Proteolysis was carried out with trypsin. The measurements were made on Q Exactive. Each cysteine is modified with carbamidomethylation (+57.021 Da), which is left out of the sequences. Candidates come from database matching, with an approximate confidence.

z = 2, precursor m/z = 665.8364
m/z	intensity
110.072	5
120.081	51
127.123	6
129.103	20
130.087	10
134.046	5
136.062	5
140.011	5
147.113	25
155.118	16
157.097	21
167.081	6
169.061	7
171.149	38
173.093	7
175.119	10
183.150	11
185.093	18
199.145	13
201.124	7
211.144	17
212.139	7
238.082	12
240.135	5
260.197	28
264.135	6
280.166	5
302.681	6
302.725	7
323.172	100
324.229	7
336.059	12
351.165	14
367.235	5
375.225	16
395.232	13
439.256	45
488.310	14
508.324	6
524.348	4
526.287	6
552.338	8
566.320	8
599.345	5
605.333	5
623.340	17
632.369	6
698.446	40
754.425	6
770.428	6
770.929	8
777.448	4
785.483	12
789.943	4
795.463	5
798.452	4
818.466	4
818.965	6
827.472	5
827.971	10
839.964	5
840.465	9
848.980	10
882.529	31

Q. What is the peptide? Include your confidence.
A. [Gln->pyro-Glu]-QGS[Phospho]LPSPLLDIK
Match confidence: 99%

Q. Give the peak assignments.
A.
y1: 147.113
y2: 260.197
y3: 375.225
y4: 488.310
y6: 698.446
y7: 785.483
y8: 882.529
b2: 169.061
b3: 336.059
y1-H2O: 129.103
y1-NH3: 130.087
b3-H3PO4: 238.082
b4-H3PO4: 351.165
internal-PLL: 324.229
internal-LPSP: 395.232
internal-PLLD: 439.256
internal-PLLDI: 552.338
internal-PSPLLD: 623.340